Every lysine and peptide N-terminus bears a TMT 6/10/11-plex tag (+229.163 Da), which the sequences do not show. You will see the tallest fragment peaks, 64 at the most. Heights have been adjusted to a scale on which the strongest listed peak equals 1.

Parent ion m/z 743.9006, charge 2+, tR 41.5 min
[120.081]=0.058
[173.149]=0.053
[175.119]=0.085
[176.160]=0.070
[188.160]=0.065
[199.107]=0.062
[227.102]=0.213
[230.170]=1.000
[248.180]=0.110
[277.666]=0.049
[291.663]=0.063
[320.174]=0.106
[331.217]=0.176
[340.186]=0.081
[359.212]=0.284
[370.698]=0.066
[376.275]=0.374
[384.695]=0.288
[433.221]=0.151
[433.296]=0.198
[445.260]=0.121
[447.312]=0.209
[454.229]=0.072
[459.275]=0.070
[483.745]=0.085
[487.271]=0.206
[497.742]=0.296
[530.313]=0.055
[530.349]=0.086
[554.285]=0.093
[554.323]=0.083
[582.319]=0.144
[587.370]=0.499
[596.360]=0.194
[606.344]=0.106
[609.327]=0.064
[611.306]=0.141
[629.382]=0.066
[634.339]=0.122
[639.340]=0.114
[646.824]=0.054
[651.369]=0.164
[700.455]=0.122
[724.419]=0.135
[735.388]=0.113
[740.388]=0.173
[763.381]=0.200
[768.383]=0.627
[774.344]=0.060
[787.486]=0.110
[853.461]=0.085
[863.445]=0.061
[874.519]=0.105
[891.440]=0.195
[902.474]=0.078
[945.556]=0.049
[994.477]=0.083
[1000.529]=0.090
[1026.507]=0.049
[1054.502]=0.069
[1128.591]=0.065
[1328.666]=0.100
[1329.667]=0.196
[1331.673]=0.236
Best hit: EQFEQYGK (prob. 99%)
Chemical formula: C62[13C]8H105N13[15N]2O20
Calculated mass: 1485.7869 Da
Precursor error: -0.2 ppm
Explained intensity: 40%
Bonds covered: 7 of 7
Neutral mass: 1485.787 Da
Identified fragments: 230.170 cleaved tag; 376.275 y1; 359.212 b1; 487.271 b2; 763.381 b4; 433.296 y2; 891.440 b5; 596.360 y3; 331.217 a1; 724.419 y4; 634.339 b3; 735.388 p-NH3^2; 606.344 a3; 1000.529 y6; 853.461 y5; 459.275 a2; 1054.502 b6; 1128.591 y7; 863.445 a5; 120.081 imm F; 1026.507 a6

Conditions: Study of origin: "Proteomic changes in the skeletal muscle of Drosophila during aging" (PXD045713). Sample organism: Drosophila melanogaster. Experimental condition: run type: fraction series; strain: w1118; material: thorax (skeletal muscle), male; mixed conditions: age 1 week and 8 weeks; fraction: 9. Proteins were cut into peptides with trypsin. The fragmentation method was HCD, and the measurements were made on Orbitrap Fusion.